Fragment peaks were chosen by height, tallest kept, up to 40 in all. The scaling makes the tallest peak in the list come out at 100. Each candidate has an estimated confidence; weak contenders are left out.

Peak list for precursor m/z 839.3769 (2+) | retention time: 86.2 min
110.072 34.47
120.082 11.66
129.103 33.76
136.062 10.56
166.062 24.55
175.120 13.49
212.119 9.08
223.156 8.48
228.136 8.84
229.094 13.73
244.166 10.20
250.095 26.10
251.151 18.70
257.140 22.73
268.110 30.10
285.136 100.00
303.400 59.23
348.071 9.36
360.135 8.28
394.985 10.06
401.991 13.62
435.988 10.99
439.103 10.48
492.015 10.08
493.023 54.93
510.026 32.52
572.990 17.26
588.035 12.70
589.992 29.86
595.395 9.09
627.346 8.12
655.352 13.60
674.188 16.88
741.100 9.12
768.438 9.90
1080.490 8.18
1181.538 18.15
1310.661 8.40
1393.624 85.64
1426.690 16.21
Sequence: FHPDTGELQNFC[Carbamidomethyl]GR (more likely than not)
Neutral mass: 1676.739 Da
Interpreted peaks:
| m/z | ion |
|---|---|
| 110.072 | imm. H |
| 120.082 | imm. F |
| 175.120 | y1 |
| 257.140 | a2 |
| 285.136 | b2 |
| 1080.490 | y9 |
| 1181.538 | y10 |
| 1393.624 | y12 |

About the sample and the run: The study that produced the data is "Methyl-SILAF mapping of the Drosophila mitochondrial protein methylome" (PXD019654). Sample organism: Drosophila melanogaster. The sample was digested using trypsin. Spectra were acquired by HCD fragmentation.